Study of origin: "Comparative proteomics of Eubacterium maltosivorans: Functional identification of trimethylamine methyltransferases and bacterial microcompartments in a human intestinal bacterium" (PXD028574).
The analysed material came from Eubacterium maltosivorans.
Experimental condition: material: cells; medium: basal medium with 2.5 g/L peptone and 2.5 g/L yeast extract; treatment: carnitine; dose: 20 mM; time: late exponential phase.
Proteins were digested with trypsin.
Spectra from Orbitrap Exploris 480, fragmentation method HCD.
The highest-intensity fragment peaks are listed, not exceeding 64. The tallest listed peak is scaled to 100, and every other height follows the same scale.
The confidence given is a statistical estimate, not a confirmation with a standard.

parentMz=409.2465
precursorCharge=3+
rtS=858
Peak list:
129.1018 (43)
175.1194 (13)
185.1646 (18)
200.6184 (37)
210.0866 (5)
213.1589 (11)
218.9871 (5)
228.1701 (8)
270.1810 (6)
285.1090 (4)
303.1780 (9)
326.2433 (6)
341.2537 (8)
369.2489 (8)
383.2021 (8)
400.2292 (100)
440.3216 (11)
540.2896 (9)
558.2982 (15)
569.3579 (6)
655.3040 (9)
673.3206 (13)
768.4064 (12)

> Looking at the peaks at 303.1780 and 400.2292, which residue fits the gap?
The spacing comes out at 97.0512. That corresponds to proline (P), residue mass 97.0528.

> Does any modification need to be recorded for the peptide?
No.

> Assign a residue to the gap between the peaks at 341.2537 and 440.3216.
The observed gap, 99.0679, agrees with the residue mass of valine (V), 99.0684.

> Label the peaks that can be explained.
175.1194  y1
303.1780  y2
400.2292  y3
200.6184  y3++
558.2982  y5
673.3206  y6
228.1701  b2
341.2537  b3
440.3216  b4
383.2021  y3-NH3
540.2896  y5-H2O
185.1646  internal IV-CO
213.1589  internal IV
326.2433  internal IVL

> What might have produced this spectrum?
- VKIVLDGTPQR (confidence 99%)

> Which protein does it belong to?
Large ribosomal subunit protein bL28 (rpmB, A0A4P9C6C1), residues 36 to 46.

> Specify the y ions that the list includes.
y1, y2, y3, y5 and y6.

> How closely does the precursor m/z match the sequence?
Taking 409.2470 as the calculated m/z, the error equals -1.1 ppm.